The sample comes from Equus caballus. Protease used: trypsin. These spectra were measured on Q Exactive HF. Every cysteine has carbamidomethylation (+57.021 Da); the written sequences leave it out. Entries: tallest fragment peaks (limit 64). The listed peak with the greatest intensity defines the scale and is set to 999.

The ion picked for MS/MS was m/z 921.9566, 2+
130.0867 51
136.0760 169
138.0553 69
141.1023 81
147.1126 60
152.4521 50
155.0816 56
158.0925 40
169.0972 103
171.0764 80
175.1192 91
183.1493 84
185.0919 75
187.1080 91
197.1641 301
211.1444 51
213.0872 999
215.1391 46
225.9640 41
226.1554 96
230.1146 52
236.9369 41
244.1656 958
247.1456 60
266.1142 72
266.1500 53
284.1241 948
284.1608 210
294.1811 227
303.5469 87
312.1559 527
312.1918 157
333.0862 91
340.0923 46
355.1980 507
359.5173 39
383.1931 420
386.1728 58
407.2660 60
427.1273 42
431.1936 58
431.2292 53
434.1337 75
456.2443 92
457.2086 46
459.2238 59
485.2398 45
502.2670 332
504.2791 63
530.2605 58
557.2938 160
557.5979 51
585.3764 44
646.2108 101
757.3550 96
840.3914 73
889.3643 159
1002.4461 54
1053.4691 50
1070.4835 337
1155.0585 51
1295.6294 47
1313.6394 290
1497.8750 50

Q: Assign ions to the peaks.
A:
| m/z | ion |
|---|---|
| 147.1126 | y1 +K |
| 244.1656 | y2 +P |
| 456.2443 | y4 +PD |
| 557.2938 | y5 +T |
| 889.3643 | y8 +CGN[Deamidated] |
| 1002.4461 | y9 +I |
| 1313.6394 | y12 +PLT |
| 169.0972 | b2 +AP |
| 284.1241 | b3 +D |
| 383.1931 | b4 +V |
| 530.2605 | b5 +F |
| 130.0867 | y1-NH3 |
| 226.1554 | y2-H2O |
| 1295.6294 | y12-H2O |
| 266.1142 | b3-H2O |
| 141.1023 | a2 |
| 355.1980 | a4 |
| 502.2670 | a5 |
| 294.1811 | PLT-H2O internal |
| 312.1559 | PDV internal |
| 312.1918 | PLT internal |
| 333.0862 | CGN[Deamidated] internal |
| 434.1337 | CGN[Deamidated]T internal |
| 459.2238 | PDVF internal |

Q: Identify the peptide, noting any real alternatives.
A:
1. APDVFPLTICGN[Deamidated]TPDPK (secure, 98%)

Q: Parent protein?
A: Immunoglobulin heavy constant mu (IGHM, H9GZQ9), residues 135 to 151.

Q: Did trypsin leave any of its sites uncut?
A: It has none.